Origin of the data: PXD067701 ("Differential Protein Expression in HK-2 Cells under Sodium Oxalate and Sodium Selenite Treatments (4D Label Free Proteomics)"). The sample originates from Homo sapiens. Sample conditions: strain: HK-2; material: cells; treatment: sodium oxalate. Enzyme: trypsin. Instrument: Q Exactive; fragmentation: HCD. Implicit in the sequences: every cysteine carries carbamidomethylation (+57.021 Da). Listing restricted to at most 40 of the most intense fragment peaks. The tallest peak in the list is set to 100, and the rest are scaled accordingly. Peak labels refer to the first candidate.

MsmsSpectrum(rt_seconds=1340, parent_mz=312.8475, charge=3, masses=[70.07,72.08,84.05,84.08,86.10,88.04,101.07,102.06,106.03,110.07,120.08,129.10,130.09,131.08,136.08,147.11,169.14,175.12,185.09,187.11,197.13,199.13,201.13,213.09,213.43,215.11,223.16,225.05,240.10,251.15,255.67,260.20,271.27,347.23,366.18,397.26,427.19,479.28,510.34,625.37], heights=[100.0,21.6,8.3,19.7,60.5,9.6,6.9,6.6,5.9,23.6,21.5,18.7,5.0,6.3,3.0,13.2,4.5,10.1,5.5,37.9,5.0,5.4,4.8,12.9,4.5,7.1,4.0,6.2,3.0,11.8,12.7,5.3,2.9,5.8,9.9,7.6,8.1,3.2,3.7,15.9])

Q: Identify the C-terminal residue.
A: Lysine, symbol K.

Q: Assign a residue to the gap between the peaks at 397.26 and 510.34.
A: The distance between the peaks is 113.08, which fits the residue mass of leucine or isoleucine (L/I), 113.08.

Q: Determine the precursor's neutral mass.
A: M = (m/z − 1.00728) × 3 = 935.521 Da.

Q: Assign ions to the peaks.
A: 70.07 imm. P; 72.08 imm. V; 84.08 imm. K-NH3; 86.10 imm. L/I; 88.04 imm. D; 110.07 imm. H; 129.10 y1-H2O; 130.09 y1-NH3; 147.11 y1; 185.09 a2; 199.13 y3++; 213.09 b2; 223.16 internal-LH-CO; 251.15 internal-LH; 255.67 y4++; 260.20 y2; 366.18 internal-DLH; 397.26 y3; 427.19 b4; 510.34 y4; 625.37 y5

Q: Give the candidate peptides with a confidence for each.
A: {"PDVDLHLK": "high, 99%"}